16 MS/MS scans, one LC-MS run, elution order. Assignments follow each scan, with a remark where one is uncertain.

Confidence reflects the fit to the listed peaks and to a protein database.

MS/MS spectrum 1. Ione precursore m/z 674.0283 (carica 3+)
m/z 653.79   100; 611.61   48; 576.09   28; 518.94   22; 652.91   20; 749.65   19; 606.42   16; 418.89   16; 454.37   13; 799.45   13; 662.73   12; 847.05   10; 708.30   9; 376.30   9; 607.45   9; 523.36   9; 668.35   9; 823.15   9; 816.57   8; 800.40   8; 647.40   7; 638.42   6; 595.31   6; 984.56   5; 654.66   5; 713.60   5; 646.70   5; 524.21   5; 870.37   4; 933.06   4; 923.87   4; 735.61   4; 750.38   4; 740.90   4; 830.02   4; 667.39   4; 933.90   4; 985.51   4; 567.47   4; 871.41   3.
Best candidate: (tmt)-EVHIQAENAEFM(ox)K(tmt) (prob. 0.99)
Calculated monoisotopic mass: 2019.0501 Da
From protein: Heme oxygenase 1 (Hmox1, P14901)
Organism: Mus musculus
Stretches of unproven order: E1-H3, E10-F11
Ions assigned: 376.30 y(1), 418.89 b(5)++, 454.37 b(6)++, 518.94 b(7)++, 523.36 y(2), 576.09 b(8)++, 595.31 b(3), 611.61 b(9)++, 668.35 precursor-H2O+++, 708.30 b(4), 713.60 y(10)++, 749.65 b(11)++, 799.45 y(4), 800.40 y(4) 13C, 823.15 b(12)++, 870.37 y(5), 984.56 y(6), 985.51 y(6) 13C

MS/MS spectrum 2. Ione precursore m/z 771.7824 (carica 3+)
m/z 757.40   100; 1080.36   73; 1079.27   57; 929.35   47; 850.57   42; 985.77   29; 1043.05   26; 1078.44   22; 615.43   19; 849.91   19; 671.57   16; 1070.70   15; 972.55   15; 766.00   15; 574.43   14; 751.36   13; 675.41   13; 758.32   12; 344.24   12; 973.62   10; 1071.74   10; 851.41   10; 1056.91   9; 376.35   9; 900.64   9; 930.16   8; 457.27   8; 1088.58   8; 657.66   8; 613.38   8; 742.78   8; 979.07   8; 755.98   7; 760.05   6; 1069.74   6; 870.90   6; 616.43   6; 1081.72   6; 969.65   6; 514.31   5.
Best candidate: (tmt)-NLGTPTSSTPRPSITPTK(tmt) (prob. 0.99)
Calculated monoisotopic mass: 2312.3106 Da
Stretches of unproven order: P5-T6, S7-T9, P10-R11, P12-I14, P16-T17
Ions assigned: 344.24 b(1), 376.35 y(1), 457.27 b(2), 514.31 b(3), 574.43 y(3), 613.38 y(9)++, 615.43 b(4), 616.43 b(4) 13C, 657.66 y(17)+++, 671.57 b(11)++, 675.41 y(4), 751.36 y(12)++, 766.00 precursor-H2O+++, 849.91 y(14)++, 900.64 b(7) or y(15)++, 929.35 y(16)++, 972.55 y(7), 973.62 y(7) 13C, 985.77 y(17)++, 1088.58 b(9)

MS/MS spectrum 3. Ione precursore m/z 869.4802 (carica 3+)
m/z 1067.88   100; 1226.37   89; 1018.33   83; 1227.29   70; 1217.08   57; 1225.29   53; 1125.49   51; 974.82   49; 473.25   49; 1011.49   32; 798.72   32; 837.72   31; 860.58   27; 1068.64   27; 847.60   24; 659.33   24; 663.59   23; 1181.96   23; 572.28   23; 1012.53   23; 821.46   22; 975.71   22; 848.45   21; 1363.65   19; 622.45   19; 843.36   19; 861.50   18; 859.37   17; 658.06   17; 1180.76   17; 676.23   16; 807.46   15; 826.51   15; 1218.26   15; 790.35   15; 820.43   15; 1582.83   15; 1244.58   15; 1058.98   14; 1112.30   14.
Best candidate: (tmt)-QDVSPSPAPALAPASTSVEQLRR (prob. 0.90)
Calculated monoisotopic mass: 2605.4027 Da
Stretches of unproven order: V3-S4, P5-S6, P7-A8, P9-L11, P13-T16, S17-R22
Ions assigned: 473.25 b(2), 572.28 y(4) or b(3), 622.45 y(11)++, 658.06 y(12)++, 659.33 b(4), 798.72 y(15)++, 843.36 b(6), 860.58 b(16)++, 974.82 y(19)++, 1011.49 b(8), 1012.53 b(8) 13C, 1018.33 y(20)++ or b(19)++, 1067.88 y(21)++, 1125.49 y(22)++, 1217.08 b(22)++, 1363.65 b(12)

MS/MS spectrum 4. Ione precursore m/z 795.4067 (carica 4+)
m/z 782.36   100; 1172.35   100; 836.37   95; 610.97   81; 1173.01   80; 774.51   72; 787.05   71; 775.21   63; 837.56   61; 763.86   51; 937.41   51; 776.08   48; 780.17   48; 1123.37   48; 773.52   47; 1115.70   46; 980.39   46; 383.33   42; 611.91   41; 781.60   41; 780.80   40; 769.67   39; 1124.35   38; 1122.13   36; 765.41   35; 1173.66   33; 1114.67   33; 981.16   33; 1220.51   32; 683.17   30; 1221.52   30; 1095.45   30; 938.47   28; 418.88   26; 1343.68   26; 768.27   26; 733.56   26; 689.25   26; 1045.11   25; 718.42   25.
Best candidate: (tmt)-GPPGAVGAPGPQGFQGPAGEPGEPGQTGPAGPR (prob. 0.60)
Ions assigned: 418.88 b(8)++, 765.41 b(7), 836.37 b(8), 837.56 b(8) 13C, 937.41 y(10), 938.47 y(10) 13C, 980.39 b(20)++, 1095.45 y(23)++, 1123.37 y(12) or y(24)++, 1172.35 y(25)++, 1220.51 y(13), 1221.52 y(13) 13C

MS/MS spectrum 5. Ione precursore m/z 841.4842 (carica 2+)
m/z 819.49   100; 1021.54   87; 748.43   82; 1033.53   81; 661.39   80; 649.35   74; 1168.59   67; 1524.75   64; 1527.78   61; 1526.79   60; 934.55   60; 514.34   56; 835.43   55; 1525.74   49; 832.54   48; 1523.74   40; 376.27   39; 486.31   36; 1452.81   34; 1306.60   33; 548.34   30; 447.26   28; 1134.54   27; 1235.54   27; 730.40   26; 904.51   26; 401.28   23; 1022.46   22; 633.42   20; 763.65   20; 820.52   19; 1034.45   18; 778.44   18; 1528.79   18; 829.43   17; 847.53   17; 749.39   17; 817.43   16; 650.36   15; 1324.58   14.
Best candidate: (tmt)-GGGLFSVGETTAK(tmt) (prob. 0.99)
Calculated monoisotopic mass: 1680.9452 Da
From protein: Mitochondrial inner membrane m-AAA protease component AFG3L1 (Afg3l1, Q920A7)
Organism: Mus musculus
Stretches of unproven order: G1-G3
Ions assigned: 376.27 y(1), 401.28 b(3), 447.26 y(2), 486.31 a(4), 514.34 b(4), 548.34 y(3), 633.42 a(5), 649.35 y(4), 650.36 y(4) 13C, 661.39 b(5), 730.40 b(6)-H2O, 748.43 b(6), 749.39 b(6) 13C, 778.44 y(5), 817.43 y(6)-H2O, 829.43 b(7)-H2O, 832.54 precursor-H2O++, 835.43 y(6), 847.53 b(7), 904.51 b(8), 934.55 y(7), 1021.54 y(8), 1022.46 y(8) 13C, 1033.53 b(9), 1034.45 b(9) 13C, 1134.54 b(10), 1168.59 y(9), 1235.54 b(11), 1306.60 b(12)

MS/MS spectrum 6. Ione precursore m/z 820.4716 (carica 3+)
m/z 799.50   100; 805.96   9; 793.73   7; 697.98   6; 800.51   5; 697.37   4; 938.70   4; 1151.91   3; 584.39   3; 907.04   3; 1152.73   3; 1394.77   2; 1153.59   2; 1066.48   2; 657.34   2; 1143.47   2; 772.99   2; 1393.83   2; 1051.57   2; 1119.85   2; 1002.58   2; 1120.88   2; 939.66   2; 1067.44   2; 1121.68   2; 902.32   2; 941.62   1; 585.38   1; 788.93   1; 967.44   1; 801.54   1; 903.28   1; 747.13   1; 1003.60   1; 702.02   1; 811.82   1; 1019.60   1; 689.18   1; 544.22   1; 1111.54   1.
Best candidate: (tmt)-EANIYM(ox)VPQNIK(tmt)PALQR (prob. 0.90)
Calculated monoisotopic mass: 2458.3772 Da
From protein: Dysferlin (Dysf, Q9ESD7)
Organism: Mus musculus
Stretches of unproven order: E1-I4, Y5-V7, P8-K12, P13-R17
Ions assigned: 584.39 y(5), 585.38 y(5) 13C, 657.34 b(4), 697.37 y(10)++, 938.70 b(12)++, 1066.48 b(7), 1067.44 b(7) 13C

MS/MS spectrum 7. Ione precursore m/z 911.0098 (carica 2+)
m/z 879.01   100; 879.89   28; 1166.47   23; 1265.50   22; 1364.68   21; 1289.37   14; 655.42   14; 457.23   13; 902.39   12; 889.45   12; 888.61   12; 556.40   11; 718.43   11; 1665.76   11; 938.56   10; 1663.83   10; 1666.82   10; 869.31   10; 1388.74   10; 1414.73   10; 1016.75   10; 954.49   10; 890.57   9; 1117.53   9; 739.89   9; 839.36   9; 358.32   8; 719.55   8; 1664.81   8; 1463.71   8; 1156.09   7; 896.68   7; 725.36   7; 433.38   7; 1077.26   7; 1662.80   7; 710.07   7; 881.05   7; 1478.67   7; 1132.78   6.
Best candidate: (tmt)-QVVVC(nem)GYGEVGK(tmt) (prob. 0.99)
Calculated monoisotopic mass: 1819.9908 Da
Stretches of unproven order: G6-Y7, G8-V10, G11-K12
Ions assigned: 358.32 b(1) or y(1)-H2O, 433.38 y(2), 457.23 b(2), 556.40 b(3), 655.42 b(4), 718.43 y(5), 938.56 y(7), 1132.78 a(8), 1166.47 y(8), 1265.50 y(9), 1364.68 y(10), 1388.74 b(10), 1463.71 y(11)

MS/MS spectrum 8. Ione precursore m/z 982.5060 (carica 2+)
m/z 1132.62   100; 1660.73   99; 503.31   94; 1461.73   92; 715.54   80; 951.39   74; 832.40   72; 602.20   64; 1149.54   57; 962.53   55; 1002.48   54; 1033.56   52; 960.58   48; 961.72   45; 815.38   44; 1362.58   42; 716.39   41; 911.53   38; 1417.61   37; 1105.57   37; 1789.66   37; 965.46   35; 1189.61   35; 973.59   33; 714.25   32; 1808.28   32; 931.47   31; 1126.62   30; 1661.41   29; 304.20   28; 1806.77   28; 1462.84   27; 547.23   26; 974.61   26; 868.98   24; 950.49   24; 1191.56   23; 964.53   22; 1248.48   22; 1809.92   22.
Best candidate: (tmt)-SADVNVFAVGVEGADER (prob. 0.99)
Calculated monoisotopic mass: 1962.9850 Da
From protein: Collagen alpha-3(VI) chain (Col6a3, E9PWQ3)
Organism: Mus musculus
Stretches of unproven order: S1-D3, V11-E12, G13-D15, E16-R17
Ions assigned: 304.20 y(2), 503.31 b(3), 547.23 y(5), 602.20 b(4), 815.38 b(6), 832.40 y(8), 931.47 y(9), 962.53 b(7), 973.59 precursor-H2O++, 1002.48 y(10), 1033.56 b(8), 1132.62 b(9), 1149.54 y(11), 1189.61 b(10), 1248.48 y(12), 1362.58 y(13), 1417.61 b(12), 1461.73 y(14), 1462.84 y(14) 13C, 1660.73 b(15)

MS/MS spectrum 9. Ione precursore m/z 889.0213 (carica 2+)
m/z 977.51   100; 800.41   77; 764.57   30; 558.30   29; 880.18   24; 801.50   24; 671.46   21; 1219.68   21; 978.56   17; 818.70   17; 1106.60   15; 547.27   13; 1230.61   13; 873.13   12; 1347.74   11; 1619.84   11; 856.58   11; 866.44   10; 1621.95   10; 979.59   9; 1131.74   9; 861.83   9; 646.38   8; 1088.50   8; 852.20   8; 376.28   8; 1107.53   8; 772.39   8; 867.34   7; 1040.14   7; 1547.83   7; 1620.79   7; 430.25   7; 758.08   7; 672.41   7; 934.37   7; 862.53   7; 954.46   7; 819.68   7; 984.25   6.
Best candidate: (tmt)-SLQLEPSFVGNK(tmt) (prob. 0.99)
Calculated monoisotopic mass: 1776.0187 Da
From protein: Rapamycin-insensitive companion of mTOR (Rictor, Q6QI06)
Organism: Mus musculus
Stretches of unproven order: S1-L2, P6-F8, G10-N11
Ions assigned: 376.28 y(1), 430.25 b(2), 547.27 y(3), 558.30 b(3), 646.38 y(4), 671.46 b(4), 672.41 b(4) 13C, 772.39 a(5), 800.41 b(5), 801.50 b(5) 13C, 862.53 y(6)-H2O, 880.18 precursor-H2O++, 977.51 y(7), 978.56 y(7) 13C, 1088.50 y(8)-H2O, 1106.60 y(8), 1107.53 y(8) 13C, 1131.74 b(8), 1219.68 y(9), 1230.61 b(9), 1347.74 y(10)

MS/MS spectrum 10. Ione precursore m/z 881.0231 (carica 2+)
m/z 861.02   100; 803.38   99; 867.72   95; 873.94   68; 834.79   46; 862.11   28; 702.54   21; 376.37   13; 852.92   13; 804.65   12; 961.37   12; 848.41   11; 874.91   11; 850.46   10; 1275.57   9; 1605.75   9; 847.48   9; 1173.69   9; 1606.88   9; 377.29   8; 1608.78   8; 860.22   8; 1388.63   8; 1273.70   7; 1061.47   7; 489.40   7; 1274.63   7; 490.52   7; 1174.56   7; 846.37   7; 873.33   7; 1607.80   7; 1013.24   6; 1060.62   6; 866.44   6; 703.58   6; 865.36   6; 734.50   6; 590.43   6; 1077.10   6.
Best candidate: (tmt)-FQAVQISGLDPK(tmt) (prob. 0.65); or (tmt)-AALGRMC(nem)TIIK(tmt) selected as M+1 (prob. 0.10)
Another sequence also explains some of the peaks.
Ions assigned (top candidate): 376.37 y(1), 803.38 b(5), 1060.62 b(8), 1173.69 b(9), 1174.56 b(9) 13C

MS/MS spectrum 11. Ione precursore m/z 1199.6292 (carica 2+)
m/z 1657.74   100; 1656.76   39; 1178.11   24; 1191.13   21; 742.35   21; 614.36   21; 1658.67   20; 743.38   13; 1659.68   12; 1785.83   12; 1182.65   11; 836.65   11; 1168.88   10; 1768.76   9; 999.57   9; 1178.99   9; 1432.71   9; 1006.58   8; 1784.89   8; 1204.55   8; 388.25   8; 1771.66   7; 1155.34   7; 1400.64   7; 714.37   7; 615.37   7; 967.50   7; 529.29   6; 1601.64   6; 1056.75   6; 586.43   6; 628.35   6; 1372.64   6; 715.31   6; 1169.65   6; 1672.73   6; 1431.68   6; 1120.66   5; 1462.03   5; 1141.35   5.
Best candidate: (tmt)-GTPEQPQC(nem)GFSNAVVQILR (prob. 0.90)
Calculated monoisotopic mass: 2397.2314 Da
From protein: Glutaredoxin-related protein 5, mitochondrial (Glrx5, Q80Y14)
Organism: Mus musculus
Stretches of unproven order: P3-E4, P6-Q7, C8-F10, S11-V14, Q16-R19
Ions assigned: 388.25 b(2), 529.29 y(4), 586.43 a(4), 614.36 b(4), 615.37 b(4) 13C, 628.35 y(5), 714.37 a(5), 742.35 b(5), 743.38 b(5) 13C, 967.50 b(7), 999.57 y(9), 1056.75 y(18)++, 1431.68 y(12), 1656.76 y(14), 1784.89 y(15)

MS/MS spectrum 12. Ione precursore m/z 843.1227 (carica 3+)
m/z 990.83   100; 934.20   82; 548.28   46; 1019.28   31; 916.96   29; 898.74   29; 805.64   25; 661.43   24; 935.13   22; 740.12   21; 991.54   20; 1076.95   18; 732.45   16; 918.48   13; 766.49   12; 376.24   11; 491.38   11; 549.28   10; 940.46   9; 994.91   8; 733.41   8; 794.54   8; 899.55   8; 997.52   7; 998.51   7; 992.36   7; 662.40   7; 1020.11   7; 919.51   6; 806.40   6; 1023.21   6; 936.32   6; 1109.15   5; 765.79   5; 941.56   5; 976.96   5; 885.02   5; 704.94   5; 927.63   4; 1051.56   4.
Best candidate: (tmt)-HEIAFLGPPSEAMWALGDK(tmt) (prob. 0.99)
Calculated monoisotopic mass: 2526.3347 Da
From protein: Acetyl-CoA carboxylase 2 (Acacb, E9Q4Z2)
Organism: Mus musculus
Stretches of unproven order: H1-L6, P8-A12
Ions assigned: 376.24 y(1), 491.38 y(2), 548.28 y(3), 549.28 y(3) 13C, 661.43 y(4), 732.45 y(5), 733.41 y(5) 13C, 740.12 b(12)++, 765.79 y(12)++, 794.54 y(13)++, 805.64 b(13)++, 898.74 b(14)++, 918.48 y(6), 919.51 y(6) 13C, 934.20 b(15)++, 940.46 b(6), 941.56 b(6) 13C, 990.83 b(16)++, 997.52 b(7), 1019.28 b(17)++, 1076.95 b(18)++

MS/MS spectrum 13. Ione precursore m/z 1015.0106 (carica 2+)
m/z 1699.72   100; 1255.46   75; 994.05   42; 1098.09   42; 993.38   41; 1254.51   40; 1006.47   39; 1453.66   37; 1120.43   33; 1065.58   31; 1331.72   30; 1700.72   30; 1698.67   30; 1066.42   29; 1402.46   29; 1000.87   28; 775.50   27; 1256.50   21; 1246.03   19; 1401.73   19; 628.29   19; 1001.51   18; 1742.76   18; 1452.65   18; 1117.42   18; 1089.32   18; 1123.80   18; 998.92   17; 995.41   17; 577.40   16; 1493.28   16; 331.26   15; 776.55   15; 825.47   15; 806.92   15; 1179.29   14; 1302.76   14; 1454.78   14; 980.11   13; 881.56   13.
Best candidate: (tmt)-TPSLFPC(nem)ASGAFSSFR (prob. 0.60)
Ions assigned: 331.26 b(1), 628.29 b(4), 775.50 b(5), 776.55 b(5) 13C, 1254.51 y(11), 1401.73 y(12), 1698.67 y(15)

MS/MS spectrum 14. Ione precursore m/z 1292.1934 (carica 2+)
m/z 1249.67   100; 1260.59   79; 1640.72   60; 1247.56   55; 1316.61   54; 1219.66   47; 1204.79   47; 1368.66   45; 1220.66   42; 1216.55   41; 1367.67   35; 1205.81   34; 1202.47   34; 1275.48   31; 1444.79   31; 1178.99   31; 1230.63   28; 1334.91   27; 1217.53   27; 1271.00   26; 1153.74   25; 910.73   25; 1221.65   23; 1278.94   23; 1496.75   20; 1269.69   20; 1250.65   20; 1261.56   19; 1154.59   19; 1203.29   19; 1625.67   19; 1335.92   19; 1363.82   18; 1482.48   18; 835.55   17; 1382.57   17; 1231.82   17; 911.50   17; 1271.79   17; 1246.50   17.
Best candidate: (tmt)-MQAQASIEGAPEVTMSSLFK(tmt) (prob. 0.60)
Ions assigned: 1216.55 b(10), 1217.53 b(10) 13C, 1367.67 y(10), 1625.67 b(14)-NH3

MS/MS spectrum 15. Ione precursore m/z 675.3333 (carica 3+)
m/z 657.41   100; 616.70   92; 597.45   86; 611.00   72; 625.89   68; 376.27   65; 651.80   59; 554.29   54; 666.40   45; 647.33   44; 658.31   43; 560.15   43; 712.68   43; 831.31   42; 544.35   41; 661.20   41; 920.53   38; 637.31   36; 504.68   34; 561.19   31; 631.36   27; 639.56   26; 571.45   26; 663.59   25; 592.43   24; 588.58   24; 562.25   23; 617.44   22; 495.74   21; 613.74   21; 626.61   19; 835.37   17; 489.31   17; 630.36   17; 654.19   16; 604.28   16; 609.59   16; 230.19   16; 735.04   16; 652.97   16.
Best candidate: (tmt)-AFTTWTANAGIEEC(nem)R (prob. 0.60)
Ions assigned: 495.74 b(7)-H2O++, 504.68 b(7)++, 544.35 y(9)++, 588.58 b(9)-H2O++, 597.45 b(9)++, 625.89 b(10)++, 661.20 y(4), 831.31 y(6)

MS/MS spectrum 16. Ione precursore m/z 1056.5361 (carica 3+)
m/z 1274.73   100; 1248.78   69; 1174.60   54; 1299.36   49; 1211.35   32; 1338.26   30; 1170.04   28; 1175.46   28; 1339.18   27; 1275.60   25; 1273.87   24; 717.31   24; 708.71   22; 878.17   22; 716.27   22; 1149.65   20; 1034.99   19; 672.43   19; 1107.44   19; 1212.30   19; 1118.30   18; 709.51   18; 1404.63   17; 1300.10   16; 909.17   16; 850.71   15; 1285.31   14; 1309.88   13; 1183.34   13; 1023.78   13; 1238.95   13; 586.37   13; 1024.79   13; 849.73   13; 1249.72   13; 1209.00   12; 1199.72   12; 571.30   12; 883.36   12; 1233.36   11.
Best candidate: (tmt)-DLSSPSQYDTGVALTGLSC(nem)FVTPDLAR (prob. 0.60)
Ions assigned: 571.30 y(5), 672.43 y(6), 883.36 b(15)++, 1107.44 b(8), 1211.35 y(22)-H2O++, 1233.36 y(10), 1248.78 b(21)++, 1299.36 b(22)++

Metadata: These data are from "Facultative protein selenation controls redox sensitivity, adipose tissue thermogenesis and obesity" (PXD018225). Organism(s): Mus musculus. Digestion of the proteins employed trypsin. Note that the data were acquired on LTQ Orbitrap Velos with CID fragmentation. Fragment tolerance: 0.5 m/z.